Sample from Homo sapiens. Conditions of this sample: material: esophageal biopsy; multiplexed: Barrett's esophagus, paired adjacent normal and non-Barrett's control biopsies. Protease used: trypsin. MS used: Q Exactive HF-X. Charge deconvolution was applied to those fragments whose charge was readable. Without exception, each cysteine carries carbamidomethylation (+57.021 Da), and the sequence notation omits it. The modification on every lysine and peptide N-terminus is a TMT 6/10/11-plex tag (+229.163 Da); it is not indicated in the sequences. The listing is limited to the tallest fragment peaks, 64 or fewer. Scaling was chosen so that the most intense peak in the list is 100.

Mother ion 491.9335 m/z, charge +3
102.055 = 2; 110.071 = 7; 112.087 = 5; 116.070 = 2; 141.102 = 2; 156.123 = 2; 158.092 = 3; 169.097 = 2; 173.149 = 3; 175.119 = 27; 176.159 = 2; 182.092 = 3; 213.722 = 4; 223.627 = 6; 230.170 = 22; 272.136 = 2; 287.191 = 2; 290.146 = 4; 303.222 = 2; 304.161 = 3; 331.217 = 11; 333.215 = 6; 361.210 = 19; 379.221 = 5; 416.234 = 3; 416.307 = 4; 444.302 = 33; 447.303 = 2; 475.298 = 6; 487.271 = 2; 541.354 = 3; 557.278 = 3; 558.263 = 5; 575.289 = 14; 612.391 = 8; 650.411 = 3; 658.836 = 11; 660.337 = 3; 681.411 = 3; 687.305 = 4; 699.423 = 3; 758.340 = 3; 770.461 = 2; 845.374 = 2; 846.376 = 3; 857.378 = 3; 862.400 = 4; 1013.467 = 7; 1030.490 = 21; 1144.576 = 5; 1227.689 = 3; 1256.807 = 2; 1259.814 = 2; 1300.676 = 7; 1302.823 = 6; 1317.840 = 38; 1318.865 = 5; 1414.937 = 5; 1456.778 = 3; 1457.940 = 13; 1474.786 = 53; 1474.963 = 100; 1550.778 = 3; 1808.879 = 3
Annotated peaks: [(175.119, "y1 +R"), (290.146, "y2 +D"), (223.627, "y3(2+) +R"), (575.289, "y4 +E"), (862.400, "y7 +SAE"), (1030.490, "y9 +PA"), (331.217, "b1 +T"), (444.302, "b2 +L"), (541.354, "b3 +P"), (612.391, "b4 +A"), (699.423, "b5 +S"), (770.461, "b6 +A"), (158.092, "y1-NH3"), (272.136, "y2-H2O"), (557.278, "y4-H2O"), (558.263, "y4-NH3"), (687.305, "y5-NH3"), (758.340, "y6-NH3"), (845.374, "y7-NH3"), (1013.467, "y9-NH3"), (681.411, "b5-H2O"), (303.222, "a1"), (416.307, "a2"), (102.055, "E immonium"), (112.087, "R-NH3 immonium"), (230.170, "cleaved tag")]
Interpretation: TLPASAEERDR
Assignment confidence: secure, 99%
Modifications: only the fixed ones
Elemental formula: C58[13C]4H105N18[15N]O22
Mass error: +0.0 ppm
Cleavages seen: 10 of 10
Order taken from the database: none